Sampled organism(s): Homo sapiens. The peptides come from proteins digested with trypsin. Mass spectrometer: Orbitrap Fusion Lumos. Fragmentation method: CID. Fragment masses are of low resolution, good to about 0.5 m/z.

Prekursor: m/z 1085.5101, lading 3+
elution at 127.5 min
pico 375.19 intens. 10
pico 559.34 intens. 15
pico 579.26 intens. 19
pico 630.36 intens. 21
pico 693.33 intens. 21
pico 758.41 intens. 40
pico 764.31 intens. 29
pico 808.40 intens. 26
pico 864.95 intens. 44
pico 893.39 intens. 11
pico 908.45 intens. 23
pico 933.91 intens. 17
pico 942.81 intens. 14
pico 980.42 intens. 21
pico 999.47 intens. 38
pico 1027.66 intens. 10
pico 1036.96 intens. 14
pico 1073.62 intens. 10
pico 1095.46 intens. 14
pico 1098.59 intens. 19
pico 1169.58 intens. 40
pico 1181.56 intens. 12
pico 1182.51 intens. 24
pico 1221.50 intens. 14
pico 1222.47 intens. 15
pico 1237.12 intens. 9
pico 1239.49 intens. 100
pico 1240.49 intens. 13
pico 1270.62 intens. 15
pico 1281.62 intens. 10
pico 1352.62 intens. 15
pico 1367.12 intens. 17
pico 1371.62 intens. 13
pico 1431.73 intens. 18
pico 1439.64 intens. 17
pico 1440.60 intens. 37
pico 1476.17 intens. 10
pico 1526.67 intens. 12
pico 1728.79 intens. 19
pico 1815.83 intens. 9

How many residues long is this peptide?
30 residues.

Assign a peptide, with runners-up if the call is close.
(tmt)-ESLAQGPDAATTDELSSLGSDSEANGFAER (firm, 99%)

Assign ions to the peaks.
375.19 -> y3+; 559.34 -> b3+; 579.26 -> y5+; 630.36 -> b4+; 693.33 -> y6+; 758.41 -> b5+; 764.31 -> y7+ or y15++; 808.40 -> b14++; 864.95 -> b15++; 893.39 -> y8+; 908.45 -> b16++; 942.81 -> y18++ or b17-H2O++; 980.42 -> y9+; 999.47 -> b18-H2O++ or a8+; 1027.66 -> b8+; 1036.96 -> b19++; 1095.46 -> y10+; 1098.59 -> b9+; 1169.58 -> b10+; 1181.56 -> b22++; 1182.51 -> y11+; 1221.50 -> y12-H2O+; 1222.47 -> y12-NH3+; 1237.12 -> b23-H2O++; 1239.49 -> y12+; 1240.49 -> y12+ 13C; 1270.62 -> b11+; 1281.62 -> b24++; 1352.62 -> y13+; 1367.12 -> b26++; 1371.62 -> b12+; 1431.73 -> b27-H2O++; 1439.64 -> y14+; 1440.60 -> b27++; 1476.17 -> b28++; 1526.67 -> y15+; 1728.79 -> b15+; 1815.83 -> b16+